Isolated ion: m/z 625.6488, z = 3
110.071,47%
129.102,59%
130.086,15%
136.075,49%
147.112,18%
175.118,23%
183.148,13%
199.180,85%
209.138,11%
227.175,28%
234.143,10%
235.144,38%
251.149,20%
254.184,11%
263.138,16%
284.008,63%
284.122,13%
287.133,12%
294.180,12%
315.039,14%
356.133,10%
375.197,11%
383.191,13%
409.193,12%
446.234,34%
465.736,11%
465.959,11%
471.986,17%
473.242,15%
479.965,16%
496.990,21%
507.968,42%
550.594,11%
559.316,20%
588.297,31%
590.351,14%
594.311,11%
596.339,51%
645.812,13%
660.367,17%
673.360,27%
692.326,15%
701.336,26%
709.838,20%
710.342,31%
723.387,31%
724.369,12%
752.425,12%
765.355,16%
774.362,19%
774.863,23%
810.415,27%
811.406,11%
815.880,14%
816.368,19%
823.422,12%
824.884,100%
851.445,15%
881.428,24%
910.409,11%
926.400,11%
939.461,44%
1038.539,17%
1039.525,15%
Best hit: LLTEQDHVEHNLAAER - confident
Modifications: none
Molecular formula: C79H127N25O28
Monoisotopic mass: 1873.9282 Da
Intensity explained: 46%
Backbone bonds with an ion: 14 of 15
From protein: Acetyl-coenzyme A thioesterase (ACOT12, Q8WYK0)
Position in protein: 128-143
Taxon: Homo sapiens
Precursor neutral mass: 1873.925 Da
Fragment assignments: 110.071 (immonium H), 175.118 (y1), 199.180 (a2), 227.175 (b2), 287.133 (y2-NH3), 375.197 (y3), 446.234 (y4), 559.316 (y5), 588.297 (y10²⁺), 645.812 (y11²⁺), 673.360 (y6), 709.838 (y12²⁺), 710.342 (y12²⁺ iso1), 765.355 (y13-H2O²⁺), 774.362 (y13²⁺), 774.863 (y13²⁺ iso1), 810.415 (y7), 815.880 (y14-H2O²⁺), 816.368 (y14-NH3²⁺), 824.884 (y14²⁺), 881.428 (y15²⁺), 939.461 (y8), 1038.539 (y9)

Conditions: The sample is from Homo sapiens. Fragmentation by HCD.